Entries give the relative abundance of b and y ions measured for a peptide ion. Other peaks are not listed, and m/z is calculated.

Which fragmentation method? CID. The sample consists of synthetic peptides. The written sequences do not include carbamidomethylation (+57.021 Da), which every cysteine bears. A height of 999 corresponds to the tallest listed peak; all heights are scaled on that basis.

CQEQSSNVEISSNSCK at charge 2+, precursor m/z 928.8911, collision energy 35
289.096	60	b2
394.175	80	y3
418.139	130	b3
508.218	70	y4
546.198	80	b4
569.264	10	y10²⁺
595.250	200	y5
633.230	60	b5
682.282	999	y6
720.262	40	b6
784.846	20	y14²⁺
795.367	310	y7
834.305	70	b7
933.373	30	b8
1023.478	180	y9
1062.416	130	b9
1137.521	180	y10
1175.500	390	b10
1224.552	270	y11
1262.532	40	b11
1311.584	300	y12
1349.564	30	b12
1439.643	150	y13
1463.607	20	b13
1550.639	10	b14
1568.686	190	y14
1710.669	20	b15

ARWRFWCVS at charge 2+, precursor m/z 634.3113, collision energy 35
205.118	30	y2
228.146	90	b2
285.667	90	b4²⁺
359.201	50	b5²⁺
365.149	60	y3
414.225	90	b3
452.240	220	b6²⁺
520.742	40	y7²⁺
532.256	769	b7²⁺
551.228	110	y4
570.326	270	b4
581.790	999	b8²⁺
598.793	260	y8²⁺
698.297	30	y5
717.394	70	b5
854.398	70	y6
903.474	20	b6
1040.477	370	y7
1063.504	20	b7

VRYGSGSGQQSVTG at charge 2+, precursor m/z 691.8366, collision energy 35
256.177	54	b2
276.155	11	y3
363.187	21	y4
419.240	32	b3
446.717	11	b9²⁺
476.262	32	b4
491.246	54	y5
510.746	64	b10²⁺
554.263	236	b11²⁺
563.294	97	b5
603.797	999	b12²⁺
619.305	43	y6
620.315	64	b6
642.302	86	y13²⁺
654.321	967	b13²⁺
676.326	75	y7
707.347	54	b7
764.369	32	b8
820.380	32	y9
892.427	118	b9
907.412	21	y10
964.433	21	y11
1020.486	150	b10
1107.518	75	b11
1127.496	97	y12
1206.586	215	b12

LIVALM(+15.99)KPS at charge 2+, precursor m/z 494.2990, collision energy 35
203.103	123	y2
227.175	383	b2
239.620	14	y4²⁺
296.162	41	y5²⁺
326.244	150	b3
331.198	110	y3
381.215	383	y7²⁺
393.251	41	b7²⁺
397.281	178	b4
437.757	96	y8²⁺
441.778	315	b8²⁺
478.233	192	y4
510.365	68	b5
591.317	315	y5
657.400	110	b6
662.354	438	y6
761.423	999	y7
785.495	150	b7
874.507	27	y8
882.548	41	b8

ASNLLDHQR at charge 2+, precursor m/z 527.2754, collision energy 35
159.076	11	b2
175.119	149	y1
273.119	172	b3
303.178	207	y2
386.203	287	b4
391.219	92	y6²⁺
440.236	505	y3
448.241	390	y7²⁺
491.757	195	y8²⁺
499.287	172	b5
555.263	712	y4
614.314	69	b6
668.347	999	y5
751.373	172	b7
781.432	195	y6
879.432	138	b8
895.474	69	y7

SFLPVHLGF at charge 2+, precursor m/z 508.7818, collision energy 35
166.086	90	y1
235.108	450	b2
335.190	30	y6²⁺
336.192	10	y3
348.192	410	b3
391.732	240	y7²⁺
397.732	20	b7²⁺
426.242	110	b8²⁺
445.245	40	b4
465.266	60	y8²⁺
473.251	60	y4
544.313	20	b5
572.319	10	y5
669.372	999	y6
681.372	70	b6
782.456	480	y7
794.456	10	b7
851.477	110	b8

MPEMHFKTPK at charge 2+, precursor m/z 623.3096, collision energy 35
244.166	392	y2
310.692	71	y5²⁺
345.213	285	y3
358.143	214	b3
379.221	285	y6²⁺
387.159	71	b6²⁺
444.742	107	y7²⁺
451.207	107	b7²⁺
473.308	107	y4
489.184	107	b4
509.263	392	y8²⁺
550.257	357	b9²⁺
557.789	999	y9²⁺
626.242	71	b5
757.436	250	y6
773.311	285	b6
888.476	285	y7
901.406	392	b7
1002.454	250	b8
1017.519	178	y8
1099.506	107	b9
1114.571	143	y9

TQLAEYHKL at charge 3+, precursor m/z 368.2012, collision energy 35
230.114	170	b2
280.663	150	y4²⁺
343.198	30	b3
345.184	10	y5²⁺
380.703	100	y6²⁺
397.256	20	y3
437.245	999	y7²⁺
501.274	80	y8²⁺
543.277	20	b5
560.319	10	y4
689.362	10	y5